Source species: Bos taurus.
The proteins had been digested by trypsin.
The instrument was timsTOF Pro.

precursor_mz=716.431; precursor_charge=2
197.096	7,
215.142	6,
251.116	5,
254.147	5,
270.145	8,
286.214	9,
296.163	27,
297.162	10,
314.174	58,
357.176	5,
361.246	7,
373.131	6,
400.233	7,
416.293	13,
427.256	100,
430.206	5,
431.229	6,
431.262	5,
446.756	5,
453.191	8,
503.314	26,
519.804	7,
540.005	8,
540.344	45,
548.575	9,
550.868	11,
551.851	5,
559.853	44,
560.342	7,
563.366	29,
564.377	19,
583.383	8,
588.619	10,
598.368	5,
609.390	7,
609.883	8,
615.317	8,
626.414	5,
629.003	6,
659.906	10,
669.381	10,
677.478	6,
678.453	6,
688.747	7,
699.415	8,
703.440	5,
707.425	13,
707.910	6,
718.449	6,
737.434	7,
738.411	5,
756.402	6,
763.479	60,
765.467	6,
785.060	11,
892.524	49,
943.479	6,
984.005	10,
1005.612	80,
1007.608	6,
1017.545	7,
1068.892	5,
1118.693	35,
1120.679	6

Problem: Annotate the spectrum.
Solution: y3 416.29, y4 563.37, y6 763.48, y7 892.52, y8 1005.61, y8^2+ 503.31, y9 1118.69, y9^2+ 559.85, y10^2+ 609.39, y11^2+ 659.91, b3 314.17, b4 427.26, b5 540.34, b6 669.38, b7 756.40, b3-H2O 296.16, b7-H2O 738.41, prec-H2O^2+ 707.43, prec-NH3^2+ 707.91

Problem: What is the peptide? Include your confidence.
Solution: [Acetyl]-ATVILESIFLKR
Confidence in the match: 99%

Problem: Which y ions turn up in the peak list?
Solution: y3, y4, y6, y7, y8, y9, y10 and y11.

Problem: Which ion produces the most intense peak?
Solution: At m/z 427.256 the ion is b4, which denotes the first 4 residues (ATVI), charge 1+.

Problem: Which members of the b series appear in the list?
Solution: b3, b4, b5, b6 and b7.

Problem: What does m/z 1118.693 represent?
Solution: Peak m/z 1118.693 -> y9: the last 9 residues (ILESIFLKR), charge 1+.